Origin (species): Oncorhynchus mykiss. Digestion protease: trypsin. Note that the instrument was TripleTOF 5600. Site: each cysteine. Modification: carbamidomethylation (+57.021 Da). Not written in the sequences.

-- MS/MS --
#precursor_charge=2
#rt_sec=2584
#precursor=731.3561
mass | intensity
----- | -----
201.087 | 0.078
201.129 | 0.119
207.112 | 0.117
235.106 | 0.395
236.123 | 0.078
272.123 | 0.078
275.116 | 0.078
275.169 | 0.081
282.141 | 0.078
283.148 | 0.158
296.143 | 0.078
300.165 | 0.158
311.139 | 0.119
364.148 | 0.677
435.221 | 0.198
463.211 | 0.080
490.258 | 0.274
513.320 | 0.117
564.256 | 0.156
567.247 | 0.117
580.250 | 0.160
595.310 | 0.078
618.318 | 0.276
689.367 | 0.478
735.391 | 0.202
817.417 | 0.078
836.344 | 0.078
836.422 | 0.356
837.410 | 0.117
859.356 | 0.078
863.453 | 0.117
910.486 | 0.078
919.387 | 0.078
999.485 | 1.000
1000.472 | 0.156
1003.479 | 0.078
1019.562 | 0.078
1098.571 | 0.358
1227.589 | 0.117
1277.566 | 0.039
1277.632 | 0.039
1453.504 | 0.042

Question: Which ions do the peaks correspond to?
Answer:
mz,ion
275.169,y2
490.258,y4
618.318,y5
836.422,y7
999.485,y8
1227.589,y10
235.106,b2
364.148,b3
463.211,b4
207.112,a2
435.221,a4
201.087,internal AE
311.139,internal YF

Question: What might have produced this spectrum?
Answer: YAEVYFAQSQQK (confident, 99%)

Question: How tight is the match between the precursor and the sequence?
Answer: The calculated m/z comes out at 731.3541, for an error of +2.8 ppm.

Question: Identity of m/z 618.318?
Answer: m/z 618.318 represents y5, namely the last 5 residues (QSQQK), charge 1+.

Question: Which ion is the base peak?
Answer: The identity of the m/z 999.485 peak is y8: the last 8 residues (YFAQSQQK), charge 1+.

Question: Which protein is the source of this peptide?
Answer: Calcium binding protein 1a (A0A8K9WLJ7), residues 237 to 248; the same sequence is also encoded elsewhere (other genes: 5).